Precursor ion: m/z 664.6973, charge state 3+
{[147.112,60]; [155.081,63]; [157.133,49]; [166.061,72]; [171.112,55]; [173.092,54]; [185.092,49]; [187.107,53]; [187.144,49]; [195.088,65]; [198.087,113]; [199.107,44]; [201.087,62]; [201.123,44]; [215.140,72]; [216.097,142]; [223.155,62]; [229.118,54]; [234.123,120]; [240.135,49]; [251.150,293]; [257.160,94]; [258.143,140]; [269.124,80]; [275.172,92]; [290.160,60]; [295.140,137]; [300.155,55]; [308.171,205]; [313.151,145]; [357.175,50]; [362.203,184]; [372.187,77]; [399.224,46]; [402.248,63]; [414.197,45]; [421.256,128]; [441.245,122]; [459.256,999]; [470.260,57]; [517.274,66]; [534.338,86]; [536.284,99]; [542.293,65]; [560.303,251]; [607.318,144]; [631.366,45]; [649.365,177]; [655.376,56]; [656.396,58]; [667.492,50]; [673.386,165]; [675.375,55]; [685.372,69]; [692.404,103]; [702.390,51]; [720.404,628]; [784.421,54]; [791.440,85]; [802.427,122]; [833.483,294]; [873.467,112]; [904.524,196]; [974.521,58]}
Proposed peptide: LHGLLDALANTAELTPSQK
Reliability: near certain, 99%
Theoretical neutral mass: 1991.0688 Da | Error: +0.7 ppm | Source protein: IMP-specific 5'-nucleotidase 1 (MMYC01_208321, A0A175VYH9) | Protein positions: 205-223 | Neutral mass: 1991.070 Da | Stretches of unproven order: L1-H2
What each peak is:
{[147.112,60] <y1+>; [155.081,63] <?>; [157.133,49] <?>; [166.061,72] <?>; [171.112,55] <internal GL>; [173.092,54] <y3-NH3++>; [185.092,49] <internal PS>; [187.107,53] <?>; [187.144,49] <internal LT-CO>; [195.088,65] <internal HG>; [198.087,113] <internal NT-H2O>; [199.107,44] <internal TP>; [201.087,62] <internal AE>; [201.123,44] <internal LD-CO>; [215.140,72] <internal LT>; [216.097,142] <internal NT>; [223.155,62] <a2+>; [229.118,54] <internal LD>; [234.123,120] <?>; [240.135,49] <?>; [251.150,293] <b2+>; [257.160,94] <y2-H2O+>; [258.143,140] <y2-NH3+>; [269.124,80] <?>; [275.172,92] <y2+>; [290.160,60] <b3-H2O+>; [295.140,137] <internal PSQ-H2O>; [300.155,55] <internal LDA>; [308.171,205] <b3+>; [313.151,145] <internal PSQ>; [357.175,50] <?>; [362.203,184] <y3+>; [372.187,77] <?>; [399.224,46] <internal GLLD>; [402.248,63] <?>; [414.197,45] <internal TPSQ>; [421.256,128] <b4+>; [441.245,122] <y4-H2O+>; [459.256,999] <y4+>; [470.260,57] <?>; [517.274,66] <?>; [534.338,86] <b5+>; [536.284,99] <?>; [542.293,65] <y5-H2O+>; [560.303,251] <y5+>; [607.318,144] <?>; [631.366,45] <?>; [649.365,177] <b6+>; [655.376,56] <y6-H2O+>; [656.396,58] <?>; [667.492,50] <?>; [673.386,165] <y6+>; [675.375,55] <?>; [685.372,69] <?>; [692.404,103] <a7+>; [702.390,51] <b7-H2O+>; [720.404,628] <b7+>; [784.421,54] <y7-H2O+>; [791.440,85] <?>; [802.427,122] <y7+>; [833.483,294] <b8+>; [873.467,112] <y8+>; [904.524,196] <b9+>; [974.521,58] <y9+>}

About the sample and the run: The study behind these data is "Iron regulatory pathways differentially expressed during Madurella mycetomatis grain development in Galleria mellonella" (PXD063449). organism=Madurella mycetomatis. Recorded for this sample: strain: MM55; material: mycelia; treatment: iron limitation; time: 7 days; medium: iron-deplete yeast nitrogen base with glucose and glutamine, pH 6.5; extract: SDS lysate, FASP tryptic digest. Cleavage enzyme: trypsin. Spectra were recorded on Q Exactive using HCD fragmentation.